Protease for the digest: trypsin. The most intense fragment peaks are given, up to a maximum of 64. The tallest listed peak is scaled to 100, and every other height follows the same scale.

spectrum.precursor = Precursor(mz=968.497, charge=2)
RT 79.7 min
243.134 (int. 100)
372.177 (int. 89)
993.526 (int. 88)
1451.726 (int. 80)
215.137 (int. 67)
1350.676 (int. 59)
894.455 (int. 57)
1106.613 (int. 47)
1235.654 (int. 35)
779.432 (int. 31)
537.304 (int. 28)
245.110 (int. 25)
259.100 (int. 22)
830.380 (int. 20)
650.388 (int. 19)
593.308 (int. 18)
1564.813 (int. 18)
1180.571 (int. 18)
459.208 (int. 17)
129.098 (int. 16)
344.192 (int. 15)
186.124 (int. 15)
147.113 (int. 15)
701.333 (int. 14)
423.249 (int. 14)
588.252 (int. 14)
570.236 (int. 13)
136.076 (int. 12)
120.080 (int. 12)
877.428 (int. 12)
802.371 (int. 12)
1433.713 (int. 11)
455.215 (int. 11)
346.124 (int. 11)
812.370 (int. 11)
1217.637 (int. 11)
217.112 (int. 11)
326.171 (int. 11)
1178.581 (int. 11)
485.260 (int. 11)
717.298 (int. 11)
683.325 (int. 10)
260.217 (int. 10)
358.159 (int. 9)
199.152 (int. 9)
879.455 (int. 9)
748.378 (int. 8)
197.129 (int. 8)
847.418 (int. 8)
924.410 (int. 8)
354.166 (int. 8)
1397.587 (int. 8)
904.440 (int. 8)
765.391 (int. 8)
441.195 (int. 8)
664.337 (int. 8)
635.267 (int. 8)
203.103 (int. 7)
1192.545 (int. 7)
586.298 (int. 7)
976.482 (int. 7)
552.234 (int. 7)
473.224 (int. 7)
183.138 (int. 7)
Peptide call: IEELTDEIVDELNYLK
Certainty: confident, 99%
Chemical formula: C86H138N18O32
Intensity explained: 69%
Bond coverage: 12 of 15
Order not shown by the fragments: I1-E2, N13-L15
Annotated peaks:
243.134 (int. 100) (b2)
372.177 (int. 89) (b3)
993.526 (int. 88) (y8)
1451.726 (int. 80) (y12)
215.137 (int. 67) (a2)
1350.676 (int. 59) (y11)
894.455 (int. 57) (y7)
1106.613 (int. 47) (y9)
1235.654 (int. 35) (y10)
779.432 (int. 31) (y6)
537.304 (int. 28) (y4)
245.110 (int. 25) (unknown)
259.100 (int. 22) (unknown)
830.380 (int. 20) (b7)
650.388 (int. 19) (y5)
593.308 (int. 18) (unknown)
1564.813 (int. 18) (y13)
1180.571 (int. 18) (unknown)
459.208 (int. 17) (ELTD internal)
129.098 (int. 16) (unknown)
344.192 (int. 15) (unknown)
186.124 (int. 15) (unknown)
147.113 (int. 15) (y1)
701.333 (int. 14) (b6)
423.249 (int. 14) (unknown)
588.252 (int. 14) (unknown)
570.236 (int. 13) (unknown)
136.076 (int. 12) (imm. Y)
120.080 (int. 12) (unknown)
877.428 (int. 12) (y7-NH3)
802.371 (int. 12) (unknown)
1433.713 (int. 11) (y12-H2O)
455.215 (int. 11) (unknown)
346.124 (int. 11) (TDE internal)
812.370 (int. 11) (b7-H2O)
1217.637 (int. 11) (y10-H2O)
217.112 (int. 11) (unknown)
326.171 (int. 11) (unknown)
1178.581 (int. 11) (unknown)
485.260 (int. 11) (b4)
717.298 (int. 11) (unknown)
683.325 (int. 10) (b6-H2O)
260.217 (int. 10) (unknown)
358.159 (int. 9) (DEI internal)
199.152 (int. 9) (unknown)
879.455 (int. 9) (unknown)
748.378 (int. 8) (unknown)
197.129 (int. 8) (unknown)
847.418 (int. 8) (unknown)
924.410 (int. 8) (unknown)
354.166 (int. 8) (b3-H2O)
1397.587 (int. 8) (unknown)
904.440 (int. 8) (unknown)
765.391 (int. 8) (unknown)
441.195 (int. 8) (unknown)
664.337 (int. 8) (unknown)
635.267 (int. 8) (unknown)
203.103 (int. 7) (unknown)
1192.545 (int. 7) (unknown)
586.298 (int. 7) (unknown)
976.482 (int. 7) (unknown)
552.234 (int. 7) (unknown)
473.224 (int. 7) (EELT internal)
183.138 (int. 7) (unknown)